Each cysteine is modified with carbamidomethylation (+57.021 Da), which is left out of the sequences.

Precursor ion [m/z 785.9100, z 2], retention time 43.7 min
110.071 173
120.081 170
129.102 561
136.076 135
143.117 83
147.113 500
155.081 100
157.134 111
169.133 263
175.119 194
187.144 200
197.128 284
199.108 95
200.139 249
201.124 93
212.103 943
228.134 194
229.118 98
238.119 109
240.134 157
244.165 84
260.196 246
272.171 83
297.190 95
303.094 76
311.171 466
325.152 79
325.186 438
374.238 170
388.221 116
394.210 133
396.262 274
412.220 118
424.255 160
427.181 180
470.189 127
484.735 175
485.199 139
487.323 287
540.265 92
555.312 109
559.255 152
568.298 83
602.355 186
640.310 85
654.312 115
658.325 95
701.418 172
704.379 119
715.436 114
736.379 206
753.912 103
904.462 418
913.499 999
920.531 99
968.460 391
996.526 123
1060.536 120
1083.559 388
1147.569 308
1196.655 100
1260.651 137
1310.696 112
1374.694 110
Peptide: VPNISM(ox)PDVDLNLK - 0.99
Modifications: oxidation on M6
Molecular formula: C68H115N17O23S
Calculated monoisotopic mass: 1569.8072 Da
Share of listed intensity explained: 55%
Bonds covered: 12 of 13
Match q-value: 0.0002
Measured neutral mass: 1569.805 Da
Order not fixed by the main ion series: P7-D8
Fragment annotation: y1-H2O at 129.102 | y1 at 147.113 | a2 at 169.133 | b2 at 197.128 | y2 at 260.196 | b3 at 311.171 | int(PNI) at 325.186 | y3 at 374.238 | a4 at 396.262 | int(PNIS) at 412.220 | b4 at 424.255 | int(PDVD) at 427.181 | y4 at 487.323 | int(PDVDL) at 540.265 | int(PNISM(ox)) at 559.255 | y5 at 602.355 | b6-H2O at 640.310 | int(PDVDLN) at 654.312 | b6 at 658.325 | y6 at 701.418 | y13-CH4SO(2+) at 704.379 | y13(2+) at 736.379 | precursor-CH4SO(2+) at 753.912 | y8 at 913.499 | y9 at 1060.536 | y10 at 1147.569 | y11-CH4SO at 1196.655 | y11 at 1260.651 | y12-CH4SO at 1310.696 | y12 at 1374.694

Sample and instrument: Organism(s): Canis lupus familiaris. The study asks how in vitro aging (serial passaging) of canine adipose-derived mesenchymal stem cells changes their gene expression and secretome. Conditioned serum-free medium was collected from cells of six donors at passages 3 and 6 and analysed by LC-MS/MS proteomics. Experimental condition: strain: adipose-derived mesenchymal stem cells; material: secretome (conditioned culture medium); health: healthy donor; medium: serum-free DMEM low glucose, 48 h; extract: TCA/deoxycholate protein precipitation, trypsin digest. Protein digestion was performed with trypsin. The spectra were recorded on Q Exactive Plus.